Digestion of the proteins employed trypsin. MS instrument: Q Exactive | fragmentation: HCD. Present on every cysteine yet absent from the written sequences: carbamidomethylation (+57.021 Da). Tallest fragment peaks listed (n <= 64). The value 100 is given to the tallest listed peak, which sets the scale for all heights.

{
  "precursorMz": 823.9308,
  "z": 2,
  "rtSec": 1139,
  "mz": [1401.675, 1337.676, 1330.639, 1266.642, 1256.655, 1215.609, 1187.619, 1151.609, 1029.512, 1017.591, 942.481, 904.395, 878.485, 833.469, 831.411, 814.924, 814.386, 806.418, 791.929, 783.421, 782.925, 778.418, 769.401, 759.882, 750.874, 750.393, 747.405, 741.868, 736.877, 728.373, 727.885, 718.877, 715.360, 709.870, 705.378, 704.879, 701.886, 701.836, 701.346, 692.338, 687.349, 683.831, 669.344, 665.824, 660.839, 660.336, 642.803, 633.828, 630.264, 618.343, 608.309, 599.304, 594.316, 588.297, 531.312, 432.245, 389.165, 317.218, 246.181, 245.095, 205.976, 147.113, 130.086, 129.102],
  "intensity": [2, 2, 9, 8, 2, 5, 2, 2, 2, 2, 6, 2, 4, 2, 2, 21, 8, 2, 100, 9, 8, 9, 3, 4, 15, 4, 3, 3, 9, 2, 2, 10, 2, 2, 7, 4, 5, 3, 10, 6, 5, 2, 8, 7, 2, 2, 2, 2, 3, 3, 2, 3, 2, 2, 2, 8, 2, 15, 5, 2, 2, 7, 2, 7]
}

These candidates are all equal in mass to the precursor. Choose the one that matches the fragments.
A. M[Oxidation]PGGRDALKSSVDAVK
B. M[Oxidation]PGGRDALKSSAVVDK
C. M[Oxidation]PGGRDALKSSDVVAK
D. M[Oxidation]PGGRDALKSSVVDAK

Final answer: A, M[Oxidation]PGGRDALKSSVDAVK. Count of matched b and y ions: 22 for A, 13 for B, 17 for C and 17 for D.

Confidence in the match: almost certain
Marked peaks: 129.102 y1-H2O; 130.086 y1-NH3; 147.113 y1; 245.095 b2; 246.181 y2; 317.218 y3; 389.165 internal-SSVD; 432.245 y4; 531.312 y5; 599.304 b12-H2O²⁺; 608.309 b12²⁺; 618.343 y6; 630.264 b6; 665.824 b13²⁺; 692.338 b14-H2O²⁺; 701.346 b14²⁺; 701.886 y14²⁺; 705.378 y7; 741.868 b15-H2O²⁺; 750.874 b15²⁺; 791.929 prec-CH4SO²⁺; 814.386 b8; 814.924 prec-H2O²⁺; 833.469 y8; 878.485 b9-CH4SO; 942.481 b9; 1017.591 y10; 1029.512 b10; 1151.609 b12-CH4SO; 1187.619 a12; 1215.609 b12; 1266.642 b13-CH4SO; 1330.639 b13; 1337.676 b14-CH4SO; 1401.675 b14